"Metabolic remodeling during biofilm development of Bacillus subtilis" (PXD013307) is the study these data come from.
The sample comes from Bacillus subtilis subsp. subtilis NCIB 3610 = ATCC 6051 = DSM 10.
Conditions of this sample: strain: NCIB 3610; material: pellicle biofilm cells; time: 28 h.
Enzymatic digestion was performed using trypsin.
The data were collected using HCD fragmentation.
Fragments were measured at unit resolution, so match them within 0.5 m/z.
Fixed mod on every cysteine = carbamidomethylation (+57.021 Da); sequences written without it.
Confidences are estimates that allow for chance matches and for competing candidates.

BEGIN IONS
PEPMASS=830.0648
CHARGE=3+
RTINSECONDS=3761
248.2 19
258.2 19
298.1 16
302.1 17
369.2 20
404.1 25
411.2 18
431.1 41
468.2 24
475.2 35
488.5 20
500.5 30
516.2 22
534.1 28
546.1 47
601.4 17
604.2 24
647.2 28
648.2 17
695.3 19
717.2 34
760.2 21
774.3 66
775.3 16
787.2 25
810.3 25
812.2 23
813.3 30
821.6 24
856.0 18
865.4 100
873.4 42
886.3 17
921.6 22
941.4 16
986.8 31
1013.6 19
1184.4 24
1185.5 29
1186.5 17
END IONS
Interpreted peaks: 248.2 y2 | 298.1 b3-H2O | 369.2 b4-H2O | 411.2 y3 | 468.2 y4 | 516.2 b5-H2O | 534.1 b5 | 647.2 b6 | 695.3 y6 | 760.2 b7 | 774.3 b16++ | 810.3 y7 | 856.0 y17-H2O++ | 865.4 y17++ | 921.6 y18++ | 941.4 y8 | 1013.6 b10 | 1184.4 y11
ID: EADAFILPGVGSFGDAMDNLGYTK, highly likely
Formula: C111H166N26O37S
Monoisotopic mass: 2487.1628 Da
Precursor mass error: +3.9 ppm
Share of listed intensity explained: 46%
Bond coverage: 11 of 23
Source protein: Imidazole glycerol phosphate synthase subunit HisH (hisH, O34565)
Protein positions: 37-60
Precursor neutral mass: 2487.173 Da
Residues the ladder does not order: E1-F5, P8-V10, G11-F13, G14-A16, N19-L20, T23-K24